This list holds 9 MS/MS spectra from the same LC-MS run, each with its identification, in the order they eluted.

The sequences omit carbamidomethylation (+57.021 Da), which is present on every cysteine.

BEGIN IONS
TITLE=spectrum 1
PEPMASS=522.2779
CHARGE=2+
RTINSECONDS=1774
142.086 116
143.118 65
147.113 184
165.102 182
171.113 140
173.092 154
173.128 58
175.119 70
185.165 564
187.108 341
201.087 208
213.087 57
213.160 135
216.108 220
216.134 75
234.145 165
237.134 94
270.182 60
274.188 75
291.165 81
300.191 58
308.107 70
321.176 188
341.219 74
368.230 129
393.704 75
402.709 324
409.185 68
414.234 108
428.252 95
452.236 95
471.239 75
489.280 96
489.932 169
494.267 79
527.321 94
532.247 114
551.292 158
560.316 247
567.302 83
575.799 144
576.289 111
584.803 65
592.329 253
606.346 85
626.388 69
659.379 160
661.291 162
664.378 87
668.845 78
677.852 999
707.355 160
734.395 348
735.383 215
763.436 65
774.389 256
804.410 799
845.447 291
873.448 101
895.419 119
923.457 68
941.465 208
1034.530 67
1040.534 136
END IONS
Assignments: 175.119 -> y1+ +R, 532.247 -> y5+, 661.291 -> y6+ +E, 774.389 -> y7+ +L, 873.448 -> y8+ +V, 171.113 -> b2+ +VA, 270.182 -> b3+ +V, 143.118 -> a2+
Leading candidate: VAVLEGNGER
Confidence: good, 90%

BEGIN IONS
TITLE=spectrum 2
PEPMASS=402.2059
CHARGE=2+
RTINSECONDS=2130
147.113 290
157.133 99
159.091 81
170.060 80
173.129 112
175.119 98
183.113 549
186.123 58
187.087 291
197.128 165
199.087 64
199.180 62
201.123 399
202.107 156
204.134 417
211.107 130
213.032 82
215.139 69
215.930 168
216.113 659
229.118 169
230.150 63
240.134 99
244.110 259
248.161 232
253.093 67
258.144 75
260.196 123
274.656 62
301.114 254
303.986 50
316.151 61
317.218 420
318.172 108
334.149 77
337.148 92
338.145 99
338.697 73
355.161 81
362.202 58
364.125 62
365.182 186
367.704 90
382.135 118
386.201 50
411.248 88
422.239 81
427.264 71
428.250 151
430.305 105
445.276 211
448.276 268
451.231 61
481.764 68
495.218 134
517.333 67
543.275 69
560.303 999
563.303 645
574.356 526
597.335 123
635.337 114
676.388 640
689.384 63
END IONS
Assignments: 147.113 -> y1+ +K, 260.196 -> y2+ +L, 317.218 -> y3+ +G, 445.276 -> y4+ +Q, 560.303 -> y5+ +D, 244.110 -> b2+ +GW, 427.264 -> y4-H2O+, 428.250 -> y4-NH3+, 543.275 -> y5-NH3+, 365.182 -> y6-NH3++, 216.113 -> a2+, 301.114 -> int DQG, 159.091 -> W immonium
Leading candidate: GWDQGLK
Confidence: firm, 99%

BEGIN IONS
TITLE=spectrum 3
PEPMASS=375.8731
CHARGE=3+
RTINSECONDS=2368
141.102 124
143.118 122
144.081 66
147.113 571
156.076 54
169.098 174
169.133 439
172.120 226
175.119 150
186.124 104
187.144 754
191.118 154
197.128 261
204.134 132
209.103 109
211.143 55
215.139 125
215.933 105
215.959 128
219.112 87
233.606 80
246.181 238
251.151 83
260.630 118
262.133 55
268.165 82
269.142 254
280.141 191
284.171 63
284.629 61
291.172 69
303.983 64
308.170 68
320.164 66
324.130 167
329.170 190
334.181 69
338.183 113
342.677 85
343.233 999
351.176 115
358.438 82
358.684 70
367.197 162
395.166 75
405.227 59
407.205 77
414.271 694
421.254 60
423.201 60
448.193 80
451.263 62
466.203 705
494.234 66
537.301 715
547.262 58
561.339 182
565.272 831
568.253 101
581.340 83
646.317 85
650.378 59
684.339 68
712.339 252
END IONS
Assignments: 147.113 -> y1+ +K, 246.181 -> y2+ +V, 343.233 -> y3+ +P, 172.120 -> y3++, 414.271 -> y4+ +A, 561.339 -> y5+ +F, 280.141 -> b3+ +AAH, 351.176 -> b4+ +A, 466.203 -> b5+ +D, 233.606 -> b5++, 565.272 -> b6+ +V, 712.339 -> b7+ +F, 262.133 -> b3-H2O+, 448.193 -> b5-H2O+, 547.262 -> b6-H2O+, 141.102 -> int AP-CO, 169.098 -> int AP, 169.133 -> int PV-CO, 191.118 -> int FA-CO, 197.128 -> int PV, 209.103 -> int AH, 219.112 -> int FA, 268.165 -> int APV, 324.130 -> int HAD, 395.166 -> int AHAD, 423.201 -> int HADV
Leading candidate: AAHADVFAPVK
Confidence: firm, 99%

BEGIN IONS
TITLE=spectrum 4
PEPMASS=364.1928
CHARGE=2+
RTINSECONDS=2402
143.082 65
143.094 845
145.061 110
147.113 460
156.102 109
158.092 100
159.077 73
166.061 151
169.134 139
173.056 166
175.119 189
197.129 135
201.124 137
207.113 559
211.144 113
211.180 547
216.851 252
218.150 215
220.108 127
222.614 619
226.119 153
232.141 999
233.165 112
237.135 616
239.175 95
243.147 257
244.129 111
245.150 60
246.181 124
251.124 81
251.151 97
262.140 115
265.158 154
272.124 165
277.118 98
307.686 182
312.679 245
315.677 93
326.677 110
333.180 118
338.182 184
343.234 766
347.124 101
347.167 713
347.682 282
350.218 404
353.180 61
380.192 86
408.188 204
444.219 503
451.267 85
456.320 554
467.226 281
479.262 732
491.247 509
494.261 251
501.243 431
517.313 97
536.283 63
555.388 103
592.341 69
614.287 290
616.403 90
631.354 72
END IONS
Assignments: 147.113 -> y1+ +K, 218.150 -> y2+ +A, 333.180 -> y3+ +D, 491.247 -> y5+ +SA, 237.135 -> b2+ +HV, 201.124 -> y2-NH3+
Leading candidate: HVSADAK
Confidence: good, 90%
Another precursor seems to contribute: VHIEIGPDGR, charge 3, m/z 364.86; its peaks: 175.119 -> y1+, 232.141 -> y2+, 347.167 -> y3+, 350.218 -> b3+, 444.219 -> y4+, 479.262 -> b4+, 501.243 -> y5+, 592.341 -> b5+

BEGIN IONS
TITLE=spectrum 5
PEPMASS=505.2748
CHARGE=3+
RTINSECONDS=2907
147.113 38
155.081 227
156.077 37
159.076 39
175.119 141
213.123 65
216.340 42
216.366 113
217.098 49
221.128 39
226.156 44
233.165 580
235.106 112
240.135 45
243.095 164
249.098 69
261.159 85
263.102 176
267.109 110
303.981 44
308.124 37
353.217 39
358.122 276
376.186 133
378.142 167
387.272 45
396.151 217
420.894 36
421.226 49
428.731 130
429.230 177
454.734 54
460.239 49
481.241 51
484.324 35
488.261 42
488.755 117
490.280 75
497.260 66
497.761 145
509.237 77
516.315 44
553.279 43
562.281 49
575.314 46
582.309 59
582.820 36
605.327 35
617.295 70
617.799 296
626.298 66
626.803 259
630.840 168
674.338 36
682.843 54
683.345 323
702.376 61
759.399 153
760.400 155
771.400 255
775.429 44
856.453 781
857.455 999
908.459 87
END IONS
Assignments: 175.119 -> y1+ +R, 771.400 -> y7+, 908.459 -> y8+ +H, 454.734 -> y8++, 582.309 -> y11++ +AAL, 630.840 -> y12++ +P, 420.894 -> y12+++, 155.081 -> b2+ +GP, 226.156 -> a3+, 421.226 -> y12+++ 13C
Leading candidate: GPVPAALHPEEVAAR
Confidence: good, 90%
Another precursor seems to contribute: FLEEHPGGEEVLR, charge 3, m/z 504.59; its peaks: 261.159 -> b2+, 387.272 -> y3+, 516.315 -> y4+, 702.376 -> y6+, 759.399 -> y7+, 856.453 -> y8+

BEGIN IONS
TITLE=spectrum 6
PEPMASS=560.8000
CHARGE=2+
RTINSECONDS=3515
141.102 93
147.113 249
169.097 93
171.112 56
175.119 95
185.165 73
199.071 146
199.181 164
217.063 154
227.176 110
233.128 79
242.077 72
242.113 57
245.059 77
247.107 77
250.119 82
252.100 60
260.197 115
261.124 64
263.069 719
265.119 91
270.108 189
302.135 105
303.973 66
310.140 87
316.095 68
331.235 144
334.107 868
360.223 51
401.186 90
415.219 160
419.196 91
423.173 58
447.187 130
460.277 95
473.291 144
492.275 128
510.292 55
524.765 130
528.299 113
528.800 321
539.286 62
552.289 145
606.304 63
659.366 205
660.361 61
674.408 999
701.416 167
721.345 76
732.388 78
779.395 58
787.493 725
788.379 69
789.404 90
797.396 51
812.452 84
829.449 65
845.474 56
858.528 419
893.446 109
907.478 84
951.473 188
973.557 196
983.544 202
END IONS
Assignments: 147.113 -> y1+ +K, 260.197 -> y2+ +I, 331.235 -> y3+ +A, 460.277 -> y4+ +E, 674.408 -> y6+ +LT, 787.493 -> y7+ +I, 858.528 -> y8+ +A, 973.557 -> y9+ +D, 263.069 -> b2+ +M(+15.99)D, 334.107 -> b3+ +A, 447.187 -> b4+ +I, 199.071 -> b2-CH4SO+, 245.059 -> b2-H2O+, 270.108 -> b3-CH4SO+, 316.095 -> b3-H2O+, 419.196 -> a4+, 528.800 -> prec-CH4SO++, 552.289 -> prec-NH3++, 199.181 -> int IL-CO, 227.176 -> int IL, 302.135 -> int TEA, 415.219 -> int LTEA
Leading candidate: M(+15.99)DAILTEAIK
Confidence: firm, 99%

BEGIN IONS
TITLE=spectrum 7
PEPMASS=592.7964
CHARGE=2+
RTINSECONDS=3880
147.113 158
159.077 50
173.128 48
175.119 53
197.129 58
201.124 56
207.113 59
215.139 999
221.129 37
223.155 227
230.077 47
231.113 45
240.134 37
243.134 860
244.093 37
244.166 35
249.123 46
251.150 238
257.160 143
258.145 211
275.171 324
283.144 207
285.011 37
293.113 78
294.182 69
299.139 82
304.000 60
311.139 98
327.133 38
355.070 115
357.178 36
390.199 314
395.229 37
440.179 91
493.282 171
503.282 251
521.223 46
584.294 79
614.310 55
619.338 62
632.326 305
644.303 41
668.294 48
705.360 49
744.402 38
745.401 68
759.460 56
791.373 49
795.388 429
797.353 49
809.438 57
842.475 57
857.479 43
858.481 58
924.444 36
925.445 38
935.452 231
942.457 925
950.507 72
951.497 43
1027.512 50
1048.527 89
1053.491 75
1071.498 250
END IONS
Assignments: 147.113 -> y1+ +K, 275.171 -> y2+ +Q, 503.282 -> y4+ +LD, 632.326 -> y5+ +E, 942.457 -> y7+ +FY, 1071.498 -> y8+ +E, 243.134 -> b2+ +IE, 390.199 -> b3+ +F, 795.388 -> b6+ +YEL, 257.160 -> y2-H2O+, 258.145 -> y2-NH3+, 614.310 -> y5-H2O+, 924.444 -> y7-H2O+, 1053.491 -> y8-H2O+, 215.139 -> a2+, 244.093 -> int DQ, 283.144 -> int FY-CO, 293.113 -> int YE, 311.139 -> int FY, 357.178 -> int LDQ, 440.179 -> int EFY, 521.223 -> int YELD, 925.445 -> y7-H2O+ 13C
Leading candidate: IEFYELDQK
Confidence: firm, 99%

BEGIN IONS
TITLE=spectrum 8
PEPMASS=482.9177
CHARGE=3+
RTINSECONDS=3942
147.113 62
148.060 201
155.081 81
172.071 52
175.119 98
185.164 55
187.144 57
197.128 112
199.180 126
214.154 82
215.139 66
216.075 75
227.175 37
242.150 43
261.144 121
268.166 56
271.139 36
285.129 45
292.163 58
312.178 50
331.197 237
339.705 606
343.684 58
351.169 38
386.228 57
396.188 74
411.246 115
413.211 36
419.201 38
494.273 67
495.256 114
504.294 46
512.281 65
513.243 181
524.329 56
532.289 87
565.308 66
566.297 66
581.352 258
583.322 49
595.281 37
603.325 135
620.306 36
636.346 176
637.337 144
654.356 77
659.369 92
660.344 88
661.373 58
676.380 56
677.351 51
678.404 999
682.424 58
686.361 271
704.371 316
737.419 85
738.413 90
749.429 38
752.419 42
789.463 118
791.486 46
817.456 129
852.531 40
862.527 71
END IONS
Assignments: 147.113 -> y1+ +K, 331.197 -> y3+ +PS, 659.369 -> y7+, 285.129 -> b2+ +HF, 513.243 -> b4+ +LD
Leading candidate: HFLDFQGSAIPSK
Confidence: good, 90%

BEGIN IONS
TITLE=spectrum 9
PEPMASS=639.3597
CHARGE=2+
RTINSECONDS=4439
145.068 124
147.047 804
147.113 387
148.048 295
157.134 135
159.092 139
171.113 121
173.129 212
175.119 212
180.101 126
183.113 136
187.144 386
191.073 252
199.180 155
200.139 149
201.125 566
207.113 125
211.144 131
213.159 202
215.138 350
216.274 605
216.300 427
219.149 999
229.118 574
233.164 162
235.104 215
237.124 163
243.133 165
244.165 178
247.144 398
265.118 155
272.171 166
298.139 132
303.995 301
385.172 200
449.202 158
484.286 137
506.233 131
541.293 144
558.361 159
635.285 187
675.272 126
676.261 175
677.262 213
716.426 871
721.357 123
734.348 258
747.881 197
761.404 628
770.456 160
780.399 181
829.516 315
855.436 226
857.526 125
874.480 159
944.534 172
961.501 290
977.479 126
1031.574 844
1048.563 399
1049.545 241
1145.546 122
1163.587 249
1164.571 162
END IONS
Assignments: 147.113 -> y1+ +K, 716.426 -> y7+, 829.516 -> y8+ +I, 944.534 -> y9+ +D, 1031.574 -> y10+ +S, 247.144 -> b2+ +VF, 449.202 -> b4+ +SD, 219.149 -> a2+
Leading candidate: VFSDIGAIQSLK
Confidence: good, 90%

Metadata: Sample origin: Bos taurus. Sample conditions: material: testes parenchyma. Protease for the digest: trypsin. Instrument: Q Exactive, HCD.